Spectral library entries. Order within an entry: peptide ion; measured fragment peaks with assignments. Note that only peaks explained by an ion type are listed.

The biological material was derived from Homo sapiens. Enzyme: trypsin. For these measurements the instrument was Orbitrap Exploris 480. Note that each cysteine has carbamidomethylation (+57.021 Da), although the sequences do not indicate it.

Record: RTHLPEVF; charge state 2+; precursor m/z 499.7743
1. 110.072 | 2 (H immonium)
2. 120.082 | 25 (F immonium)
3. 166.087 | 30 (y1)
4. 199.108 | 8 (int(PE-CO))
5. 211.144 | 4 (int(LP))
6. 227.103 | 42 (int(PE))
7. 254.653 | 9 (b4++)
8. 258.157 | 2 (b2)
9. 265.155 | 12 (y2)
10. 303.181 | 11 (b5++)
11. 326.171 | 21 (int(PEV))
12. 340.187 | 5 (int(LPE))
13. 367.700 | 92 (b6++)
14. 395.217 | 22 (b3)
15. 417.235 | 12 (b7++)
16. 473.244 | 5 (y4-H2O)
17. 480.304 | 40 (a4)
18. 491.248 | 11 (y4)
19. 508.299 | 98 (b4)
20. 706.399 | 20 (a6)
21. 734.394 | 100 (b6)
22. 805.467 | 12 (a7)
23. 833.462 | 17 (b7)
Reliability: confident, 99%